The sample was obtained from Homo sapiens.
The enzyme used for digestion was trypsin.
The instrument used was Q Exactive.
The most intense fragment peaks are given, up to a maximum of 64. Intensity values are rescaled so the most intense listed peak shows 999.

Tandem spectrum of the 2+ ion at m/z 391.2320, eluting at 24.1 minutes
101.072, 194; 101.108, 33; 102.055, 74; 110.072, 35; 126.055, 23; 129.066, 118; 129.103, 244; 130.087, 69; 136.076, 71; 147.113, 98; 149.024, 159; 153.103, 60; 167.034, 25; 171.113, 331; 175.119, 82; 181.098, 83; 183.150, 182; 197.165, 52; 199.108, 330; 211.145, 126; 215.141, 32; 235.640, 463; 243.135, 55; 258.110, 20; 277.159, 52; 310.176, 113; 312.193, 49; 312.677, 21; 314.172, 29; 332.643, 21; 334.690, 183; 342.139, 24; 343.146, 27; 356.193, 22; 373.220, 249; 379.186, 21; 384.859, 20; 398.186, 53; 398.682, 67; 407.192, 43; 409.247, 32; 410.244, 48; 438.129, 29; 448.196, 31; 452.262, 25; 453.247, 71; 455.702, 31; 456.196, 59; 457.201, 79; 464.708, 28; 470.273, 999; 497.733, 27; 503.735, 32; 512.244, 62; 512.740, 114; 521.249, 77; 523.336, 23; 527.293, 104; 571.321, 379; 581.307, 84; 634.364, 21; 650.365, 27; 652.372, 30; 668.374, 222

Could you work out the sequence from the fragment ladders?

The precursor ion at m/z 391.2320 carries charge 2+, so its neutral mass is 780.449 Da.

For the y series, read from the C-terminus and start from water plus a proton (19.018):
y1 175.119: +156.101 = R
y3 373.220: +198.101 = a gap that may be P + T (this step gives no order)
y4 470.273: +97.053 = P
y5 571.321: +101.048 = T
y6 668.374: +97.053 = P
What is left from the last y ion to MH+: 113.08 = L/I

b series, read from the N-terminus, starting from a proton (1.007):
b2 211.145: +210.138 = a gap that may be L/I + P (this step gives no order)
b3 312.193: +101.048 = T
b4 409.247: +97.054 = P
The last b ion falls 354.20 short of MH+ minus water, which corresponds to residues not identified by this step

Result: LPTP{198.101}R, incomplete where a mass is shown. Leu and Ile weigh the same, so both are written L.

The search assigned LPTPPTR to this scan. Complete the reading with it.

- PT: calculated 198.100, observed 198.101
Total: 780.449 Da calculated, 780.449 Da from the precursor.

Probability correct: 0.98
Peak identities:
int PT-28 171.113
y(1) 175.119
int PT-18 181.098
a(2) 183.150
int PT 199.108
b(2) 211.145
y(4)^2 235.640
y(5)-18^2 277.159
b(3) 312.193
y(6)^2 334.690
y(3)-17 356.193
y(3) 373.220
b(4) 409.247
y(4)-18 452.262
y(4)-17 453.247
y(4) 470.273
y(5) 571.321
y(6)-18 650.365
y(6) 668.374